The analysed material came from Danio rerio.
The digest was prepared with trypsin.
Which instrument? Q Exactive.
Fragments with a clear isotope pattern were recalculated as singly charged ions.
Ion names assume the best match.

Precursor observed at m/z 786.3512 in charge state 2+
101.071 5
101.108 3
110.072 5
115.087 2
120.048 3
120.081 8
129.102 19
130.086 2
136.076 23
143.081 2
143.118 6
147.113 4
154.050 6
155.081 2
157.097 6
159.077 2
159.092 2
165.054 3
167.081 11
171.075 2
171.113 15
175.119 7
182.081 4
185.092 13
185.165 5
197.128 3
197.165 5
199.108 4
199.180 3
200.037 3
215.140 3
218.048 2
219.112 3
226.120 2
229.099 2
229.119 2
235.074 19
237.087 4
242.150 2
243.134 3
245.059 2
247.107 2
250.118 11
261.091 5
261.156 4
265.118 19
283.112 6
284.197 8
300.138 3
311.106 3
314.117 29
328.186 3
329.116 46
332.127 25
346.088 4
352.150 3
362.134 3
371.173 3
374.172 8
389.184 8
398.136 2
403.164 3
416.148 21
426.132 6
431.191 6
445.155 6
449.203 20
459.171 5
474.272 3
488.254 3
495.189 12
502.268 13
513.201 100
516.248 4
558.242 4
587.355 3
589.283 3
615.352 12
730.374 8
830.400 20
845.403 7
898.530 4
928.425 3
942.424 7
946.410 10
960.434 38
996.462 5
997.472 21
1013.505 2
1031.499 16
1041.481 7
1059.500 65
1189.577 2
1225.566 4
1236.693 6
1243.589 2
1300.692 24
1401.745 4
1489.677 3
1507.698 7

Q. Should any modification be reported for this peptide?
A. Yes, it is modified: oxidation on M12.

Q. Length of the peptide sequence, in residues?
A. The peptide is 13 residues long.

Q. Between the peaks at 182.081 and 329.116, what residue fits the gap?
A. The gap amounts to 147.035; the matching residue is methionine (M) with oxidation at residue mass 147.035.

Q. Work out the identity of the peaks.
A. 182.08 -> y1 | 329.12 -> y2 | 416.15 -> y3 | 513.20 -> y4 | 389.18 -> b3 | 502.27 -> b4 | 615.35 -> b5 | 730.37 -> b6 | 845.40 -> b7 | 960.43 -> b8 | 1059.50 -> b9 | 1243.59 -> b11 | 265.12 -> y2-CH4SO | 311.11 -> y2-H2O | 352.15 -> y3-CH4SO | 398.14 -> y3-H2O | 449.20 -> y4-CH4SO | 495.19 -> y4-H2O | 371.17 -> b3-H2O | 942.42 -> b8-H2O | 1041.48 -> b9-H2O | 1225.57 -> b11-H2O | 101.11 -> a1 | 474.27 -> a4 | 587.36 -> a5 | 1031.50 -> a9 | 157.10 -> PS-CO internal | 167.08 -> PS-H2O internal | 185.09 -> PS internal | 197.13 -> VP internal | 215.14 -> EI-CO internal | 229.12 -> ID internal | 235.07 -> SM(+15.99) internal | 243.13 -> EI internal | 261.09 -> ME internal | 314.12 -> PSM(+15.99)-H2O internal | 332.13 -> PSM(+15.99) internal | 346.09 -> DDD internal | 374.17 -> MEI internal | 445.16 -> DDDV internal | 459.17 -> IDDD internal | 136.08 -> immonium Y

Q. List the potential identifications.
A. KMEIIDDDVPSM(+15.99)Y, 0.99

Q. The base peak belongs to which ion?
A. The peak at m/z 513.201 is assigned to y4, which represents the last 4 residues (PSMY), charge 1+.

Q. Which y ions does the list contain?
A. y1, y2, y3 and y4.

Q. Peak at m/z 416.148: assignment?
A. The identity of the m/z 416.148 peak is y3: the last 3 residues (SMY), charge 1+.

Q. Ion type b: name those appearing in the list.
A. b3, b4, b5, b6, b7, b8, b9 and b11.